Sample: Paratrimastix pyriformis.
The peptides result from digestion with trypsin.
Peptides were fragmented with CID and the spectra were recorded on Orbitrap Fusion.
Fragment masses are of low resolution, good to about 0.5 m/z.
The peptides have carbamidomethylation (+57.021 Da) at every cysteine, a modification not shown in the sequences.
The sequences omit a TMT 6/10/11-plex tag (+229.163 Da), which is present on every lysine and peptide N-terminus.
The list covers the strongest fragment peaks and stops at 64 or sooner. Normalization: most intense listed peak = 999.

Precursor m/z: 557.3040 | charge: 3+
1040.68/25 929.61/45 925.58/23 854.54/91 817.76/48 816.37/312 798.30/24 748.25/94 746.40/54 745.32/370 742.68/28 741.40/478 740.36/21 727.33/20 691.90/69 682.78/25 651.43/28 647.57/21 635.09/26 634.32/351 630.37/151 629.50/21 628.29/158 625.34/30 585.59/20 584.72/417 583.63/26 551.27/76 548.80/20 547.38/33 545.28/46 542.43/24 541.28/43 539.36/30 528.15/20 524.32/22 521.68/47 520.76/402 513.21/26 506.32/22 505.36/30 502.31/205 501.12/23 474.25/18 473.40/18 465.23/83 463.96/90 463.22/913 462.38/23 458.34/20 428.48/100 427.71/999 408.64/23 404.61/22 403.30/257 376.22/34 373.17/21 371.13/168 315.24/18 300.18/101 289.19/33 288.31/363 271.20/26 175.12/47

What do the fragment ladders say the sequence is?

The precursor appears at m/z 557.3040 with charge 3+; its neutral mass is 1668.890 Da.

Reading the y ions from the C-terminus, with water plus a proton (19.018) as the start:
y1 175.12: +156.10 = R
y2 288.31: +113.19 = L/I
y3 403.30: +114.99 = D
y4 502.31: +99.01 = V
y ion 630.37: +128.06 = a mass that would fit Q, or A + G
y ion 745.32: +114.95 = D
y ion 816.37: +71.05 = A
y ion 929.61: +113.24 = L/I
From the final y ion to the full peptide (MH+): 740.29 = a stretch of undetermined residues

b ions: N-terminus first, starting mass one proton (1.007):
b ion 513.21: +512.20 = a mass that would fit P + W, after taking off the terminal +229.16
b ion 628.29: +115.08 = D
b ion 741.40: +113.11 = L/I
b ion 854.54: +113.14 = L/I
b ion 925.58: +71.04 = A
b ion 1040.68: +115.10 = D

Result: {512.20}DLLAD{128.06}VDLR, incomplete where a mass is shown. Each L may be isoleucine.

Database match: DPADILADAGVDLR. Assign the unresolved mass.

The gap of 512.20 is [+229.1629]-DPA, calculated 512.280.
The gap of 128.06 is AG, calculated 128.059.
The whole peptide comes to 1668.889 Da, against 1668.890 measured.

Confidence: secure, 99%
Peak labels: {"175.12": "y1", "288.31": "y2", "371.13": "b5++", "373.17": "y7++", "403.30": "y3", "408.64": "y8++", "427.71": "b6++", "463.22": "b7++", "465.23": "y9++", "502.31": "y4", "513.21": "b3", "520.76": "b8++", "541.28": "y5-H2O", "584.72": "b10++", "625.34": "b11-H2O++", "628.29": "b4", "630.37": "y6", "634.32": "b11++", "691.90": "b12++", "741.40": "b5", "745.32": "y7", "746.40": "y7 13C", "748.25": "b13++", "816.37": "y8", "854.54": "b6", "925.58": "b7", "929.61": "y9", "1040.68": "b8"}